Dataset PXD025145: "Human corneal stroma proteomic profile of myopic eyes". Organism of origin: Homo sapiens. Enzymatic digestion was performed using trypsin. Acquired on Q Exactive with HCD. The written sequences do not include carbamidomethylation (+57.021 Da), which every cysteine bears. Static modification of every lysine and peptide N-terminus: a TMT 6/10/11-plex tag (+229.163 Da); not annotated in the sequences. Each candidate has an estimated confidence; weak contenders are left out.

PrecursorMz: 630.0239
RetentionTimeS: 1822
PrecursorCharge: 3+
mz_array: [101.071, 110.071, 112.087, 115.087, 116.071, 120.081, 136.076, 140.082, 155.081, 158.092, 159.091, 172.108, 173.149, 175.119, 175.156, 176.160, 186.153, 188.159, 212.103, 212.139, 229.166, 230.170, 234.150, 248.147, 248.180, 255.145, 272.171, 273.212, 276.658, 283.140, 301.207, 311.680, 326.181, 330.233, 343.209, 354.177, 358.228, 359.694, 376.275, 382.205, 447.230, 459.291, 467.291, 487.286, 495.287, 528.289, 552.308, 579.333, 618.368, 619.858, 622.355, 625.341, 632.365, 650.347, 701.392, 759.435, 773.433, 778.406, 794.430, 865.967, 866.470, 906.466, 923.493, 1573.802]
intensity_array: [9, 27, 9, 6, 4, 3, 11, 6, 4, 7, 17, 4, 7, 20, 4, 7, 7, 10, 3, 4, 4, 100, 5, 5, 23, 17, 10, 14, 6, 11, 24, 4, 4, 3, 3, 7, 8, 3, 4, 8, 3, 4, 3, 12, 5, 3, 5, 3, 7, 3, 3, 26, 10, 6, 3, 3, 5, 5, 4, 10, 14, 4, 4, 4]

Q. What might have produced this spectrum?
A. AWYQQKPGQAPR
P(correct): 99%
Runners-up: -

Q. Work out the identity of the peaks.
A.
- y1, 175.119
- y2, 272.171
- y3, 343.209
- y3++, 172.108
- y5, 528.289
- y6, 625.341
- y9++, 619.858
- y10++, 701.392
- y11++, 794.430
- b1, 301.207
- b2, 487.286
- b3, 650.347
- b4, 778.406
- b5, 906.466
- b6++, 632.365
- b9++, 773.433
- y1-NH3, 158.092
- y2-NH3, 255.145
- y3-NH3, 326.181
- a1, 273.212
- a2, 459.291
- a3, 622.355
- int. PGQ, 283.140
- int. PGQA, 354.177
- immonium Q, 101.071
- immonium R-NH3, 112.087
- immonium Y, 136.076
- immonium W, 159.091
- whole tag, 230.170

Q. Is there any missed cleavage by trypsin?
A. Count: 0.

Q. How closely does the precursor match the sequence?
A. Error -1.2 ppm vs. calculated m/z 630.0246.